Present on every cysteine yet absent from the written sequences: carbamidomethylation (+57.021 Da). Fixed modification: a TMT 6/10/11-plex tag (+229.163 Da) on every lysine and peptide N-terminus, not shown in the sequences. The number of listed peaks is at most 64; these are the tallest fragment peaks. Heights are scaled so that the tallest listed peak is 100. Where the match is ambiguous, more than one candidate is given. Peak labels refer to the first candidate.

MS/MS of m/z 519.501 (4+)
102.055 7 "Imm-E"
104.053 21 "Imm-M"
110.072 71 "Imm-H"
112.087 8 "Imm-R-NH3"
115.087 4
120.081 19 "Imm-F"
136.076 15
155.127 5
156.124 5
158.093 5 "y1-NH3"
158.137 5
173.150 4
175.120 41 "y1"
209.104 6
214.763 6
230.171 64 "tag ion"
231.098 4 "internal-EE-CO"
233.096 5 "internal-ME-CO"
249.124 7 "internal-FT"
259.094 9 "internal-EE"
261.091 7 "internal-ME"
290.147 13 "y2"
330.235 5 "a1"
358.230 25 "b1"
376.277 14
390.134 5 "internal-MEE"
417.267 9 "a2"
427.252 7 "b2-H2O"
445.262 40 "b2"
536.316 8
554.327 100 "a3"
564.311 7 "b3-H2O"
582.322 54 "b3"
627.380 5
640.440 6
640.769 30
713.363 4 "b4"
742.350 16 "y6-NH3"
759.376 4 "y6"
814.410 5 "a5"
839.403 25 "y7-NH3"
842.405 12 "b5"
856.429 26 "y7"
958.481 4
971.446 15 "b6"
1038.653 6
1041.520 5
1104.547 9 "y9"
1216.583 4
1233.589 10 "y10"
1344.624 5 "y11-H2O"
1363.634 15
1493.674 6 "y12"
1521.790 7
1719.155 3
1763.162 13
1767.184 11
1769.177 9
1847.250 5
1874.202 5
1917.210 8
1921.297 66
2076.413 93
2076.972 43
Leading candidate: QSHMEEFTPPSREDR [0.99]
Chemical formula: C84[13C]4H136N25[15N]O30S
Calculated monoisotopic mass: 2073.9741 Da
Share of listed intensity explained: 62%
Bond coverage: 10 of 14
Observed mass: 2073.975 Da
Residues the ladder does not order: F7-T8, P10-E13

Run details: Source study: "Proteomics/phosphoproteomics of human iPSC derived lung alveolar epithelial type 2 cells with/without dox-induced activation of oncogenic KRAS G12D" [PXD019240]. The sample comes from Homo sapiens. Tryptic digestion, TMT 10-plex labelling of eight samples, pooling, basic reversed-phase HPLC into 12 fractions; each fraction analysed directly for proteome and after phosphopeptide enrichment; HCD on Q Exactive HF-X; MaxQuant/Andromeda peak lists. Digestion of the proteins employed trypsin. Spectra were acquired on Q Exactive HF-X. The peak lists were processed by MaxQuant, which moves fragments of known charge to their 1+ m/z.